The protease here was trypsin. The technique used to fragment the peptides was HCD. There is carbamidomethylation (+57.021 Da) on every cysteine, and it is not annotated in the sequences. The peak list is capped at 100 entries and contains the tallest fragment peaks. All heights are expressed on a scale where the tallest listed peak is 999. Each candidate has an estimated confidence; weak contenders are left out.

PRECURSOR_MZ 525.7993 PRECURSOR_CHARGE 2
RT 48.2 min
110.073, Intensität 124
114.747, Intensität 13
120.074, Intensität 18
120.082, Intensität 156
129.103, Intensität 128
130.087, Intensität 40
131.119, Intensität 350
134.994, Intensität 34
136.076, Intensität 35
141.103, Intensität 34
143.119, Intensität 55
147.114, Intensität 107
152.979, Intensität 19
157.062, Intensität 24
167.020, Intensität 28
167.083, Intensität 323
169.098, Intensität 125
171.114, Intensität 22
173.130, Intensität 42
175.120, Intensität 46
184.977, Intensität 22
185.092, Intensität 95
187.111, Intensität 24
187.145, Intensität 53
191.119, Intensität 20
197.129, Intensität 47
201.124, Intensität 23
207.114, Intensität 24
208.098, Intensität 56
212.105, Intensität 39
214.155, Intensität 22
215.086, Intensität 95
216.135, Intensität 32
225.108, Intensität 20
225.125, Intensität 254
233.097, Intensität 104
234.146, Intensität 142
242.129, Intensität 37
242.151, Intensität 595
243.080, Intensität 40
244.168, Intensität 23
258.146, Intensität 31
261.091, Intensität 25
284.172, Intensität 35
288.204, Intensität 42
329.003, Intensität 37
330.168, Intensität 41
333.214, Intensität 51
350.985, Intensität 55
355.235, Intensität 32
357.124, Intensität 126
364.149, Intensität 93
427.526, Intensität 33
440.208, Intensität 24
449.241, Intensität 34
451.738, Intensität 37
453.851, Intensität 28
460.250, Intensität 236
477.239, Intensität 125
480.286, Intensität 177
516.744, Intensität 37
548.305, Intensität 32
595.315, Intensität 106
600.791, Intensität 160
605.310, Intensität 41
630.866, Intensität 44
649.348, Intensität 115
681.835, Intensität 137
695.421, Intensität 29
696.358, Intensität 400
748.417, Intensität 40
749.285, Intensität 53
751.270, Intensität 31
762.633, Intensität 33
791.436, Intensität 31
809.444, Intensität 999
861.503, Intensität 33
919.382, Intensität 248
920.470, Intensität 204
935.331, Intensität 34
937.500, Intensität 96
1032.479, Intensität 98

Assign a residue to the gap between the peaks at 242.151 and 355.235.
For a gap of 113.084, the match is leucine or isoleucine (L/I), with residue mass 113.084.

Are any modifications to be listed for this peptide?
No modification to report.

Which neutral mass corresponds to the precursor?
1049.584 Da. Working: subtract the proton mass 1.00728 from the m/z, then multiply by 2.

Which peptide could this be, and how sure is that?
1) LQLTDFVSK | high, 99%

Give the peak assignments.
y7: 809.444
b2: 242.151
y6: 696.358
b2-NH3: 225.125
y8-H2O²⁺: 460.250
y8-NH3: 920.470
y4: 480.286
immonium F: 120.082
y2: 234.146
y1-H2O: 129.103
int LTDF: 477.239
int VS-H2O: 169.098
y1: 147.114
y5: 595.315
y8: 937.500
int TDF: 364.149
y3: 333.214
int LTD: 330.168
y1-NH3: 130.087
b3: 355.235
y2-H2O: 216.135
y7-H2O: 791.436
int VS: 187.111
a2: 214.155

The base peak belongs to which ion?
m/z 809.444 is assigned as y7, that is, the last 7 residues (LTDFVSK), charge 1+.

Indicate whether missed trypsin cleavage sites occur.
Zero missed sites.